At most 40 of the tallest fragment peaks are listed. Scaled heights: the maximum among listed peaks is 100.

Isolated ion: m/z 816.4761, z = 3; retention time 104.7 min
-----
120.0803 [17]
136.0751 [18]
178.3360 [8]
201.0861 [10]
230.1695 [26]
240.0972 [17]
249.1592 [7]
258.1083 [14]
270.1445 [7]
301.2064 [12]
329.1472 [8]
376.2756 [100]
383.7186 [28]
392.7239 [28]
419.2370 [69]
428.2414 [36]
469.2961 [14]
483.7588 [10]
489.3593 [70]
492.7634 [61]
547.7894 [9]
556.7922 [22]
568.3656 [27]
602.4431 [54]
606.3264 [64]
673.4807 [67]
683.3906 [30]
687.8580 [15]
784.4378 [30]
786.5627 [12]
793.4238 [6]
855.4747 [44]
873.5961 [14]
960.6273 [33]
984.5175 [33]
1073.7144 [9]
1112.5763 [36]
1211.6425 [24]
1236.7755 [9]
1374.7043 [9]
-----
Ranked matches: {"(tmt)-APAVDTAEQVYISSLALLK(tmt)": "high"}
Share of listed intensity explained: 65%; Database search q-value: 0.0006; Protein: 26S proteasome non-ATPase regulatory subunit 14 (PSMD14, O00487); Order taken from the database: P2-A3
Peak labels: 136.08 is imm. Y; 201.09 is internal AE; 230.17 is cleaved tag; 240.10 is internal EQ-H2O; 258.11 is internal EQ; 301.21 is b1; 329.15 is internal AEQ; 376.28 is y1; 469.30 is b3; 489.36 is y2; 568.37 is b4; 602.44 is y3; 673.48 is y4; 683.39 is b5; 784.44 is b6; 786.56 is y5; 855.47 is b7; 873.60 is y6; 960.63 is y7; 984.52 is b8; 1073.71 is y8; 1112.58 is b9; 1211.64 is b10; 1236.78 is y9; 1374.70 is b11

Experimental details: Biological source: Homo sapiens. Enzyme: trypsin. Spectra were recorded on Orbitrap Fusion Lumos using HCD fragmentation.